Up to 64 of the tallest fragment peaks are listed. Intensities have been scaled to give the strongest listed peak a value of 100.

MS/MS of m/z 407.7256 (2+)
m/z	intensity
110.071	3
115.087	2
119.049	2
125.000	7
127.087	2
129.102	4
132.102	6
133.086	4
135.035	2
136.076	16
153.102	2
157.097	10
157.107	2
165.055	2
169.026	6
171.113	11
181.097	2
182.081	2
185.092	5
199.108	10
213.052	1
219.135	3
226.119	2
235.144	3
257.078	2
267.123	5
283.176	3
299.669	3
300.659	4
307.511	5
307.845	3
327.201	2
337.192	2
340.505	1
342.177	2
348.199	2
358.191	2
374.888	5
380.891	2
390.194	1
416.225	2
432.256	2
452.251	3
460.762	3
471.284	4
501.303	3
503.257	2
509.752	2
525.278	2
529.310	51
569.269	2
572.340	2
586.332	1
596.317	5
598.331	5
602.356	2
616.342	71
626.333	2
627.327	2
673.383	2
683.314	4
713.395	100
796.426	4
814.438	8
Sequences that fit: {"TPSPRGSL": "99%"}
PTMs: none
Theoretical neutral mass: 813.4345 Da
Matched intensity: 68%
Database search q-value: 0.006
Source protein: Runt-related transcription factor 3 (RUNX3, Q13761)
Position in protein: 212-219
Organism: Homo sapiens
Measured neutral mass: 813.437 Da
Annotated peaks: {"132.102": "y1", "157.097": "int PS-CO", "171.113": "a2", "181.097": "b2-H2O", "185.092": "int PS", "199.108": "b2", "219.135": "y2", "299.669": "y6-H2O++", "342.177": "b7++", "348.199": "y7-H2O++", "432.256": "y4", "529.310": "y5", "596.317": "b6", "598.331": "y6-H2O", "616.342": "y6", "713.395": "y7", "814.438": "parent"}

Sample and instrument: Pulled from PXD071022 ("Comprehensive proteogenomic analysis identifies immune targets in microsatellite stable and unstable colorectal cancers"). Sample from Homo sapiens. The sample: material: primary tumor tissue (colon); clinical group: colorectal adenocarcinoma; extract: HLA class I peptides (W6/32 immunoprecipitation). Enzyme field: none; sample not digested. Instrument | Orbitrap Ascend.